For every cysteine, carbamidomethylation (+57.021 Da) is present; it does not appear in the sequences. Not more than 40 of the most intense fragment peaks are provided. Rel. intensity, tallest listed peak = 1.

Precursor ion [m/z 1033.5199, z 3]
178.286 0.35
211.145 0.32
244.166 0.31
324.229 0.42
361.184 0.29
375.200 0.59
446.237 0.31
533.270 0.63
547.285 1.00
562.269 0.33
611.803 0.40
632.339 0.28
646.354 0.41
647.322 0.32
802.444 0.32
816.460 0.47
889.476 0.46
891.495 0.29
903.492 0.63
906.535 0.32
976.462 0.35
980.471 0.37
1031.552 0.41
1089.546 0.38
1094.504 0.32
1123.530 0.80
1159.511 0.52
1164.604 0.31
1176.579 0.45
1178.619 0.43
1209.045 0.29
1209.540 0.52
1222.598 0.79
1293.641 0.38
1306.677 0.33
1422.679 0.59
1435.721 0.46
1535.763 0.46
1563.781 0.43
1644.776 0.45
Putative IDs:
#1 HEIISEAEAE(+14.02)VAEIQEQFQSGLVTAGE(+14.02)R	likely
Precursor neutral mass: 3097.538 Da
What each peak is: 375.200 (y3), 446.237 (y4), 547.285 (y5), 562.269 (b10(2+)), 611.803 (b11(2+)), 646.354 (y6), 647.322 (b12(2+)), 816.460 (y8), 903.492 (y9), 980.471 (b9), 1031.552 (y10), 1123.530 (b10), 1178.619 (y11), 1222.598 (b11), 1293.641 (b12), 1306.677 (y12), 1422.679 (b13), 1435.721 (y13), 1535.763 (b14), 1563.781 (y14)

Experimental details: Species of origin: Escherichia coli. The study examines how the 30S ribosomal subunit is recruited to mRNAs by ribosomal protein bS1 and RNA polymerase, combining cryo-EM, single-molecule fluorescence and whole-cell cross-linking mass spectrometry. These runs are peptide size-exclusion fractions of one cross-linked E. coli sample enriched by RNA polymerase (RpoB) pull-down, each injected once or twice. Conditions of this sample: fraction: peptide SEC fraction 5. Peptides were produced with trypsin as the protease. The instrument was Orbitrap Fusion Lumos, and the fragmentation method was HCD.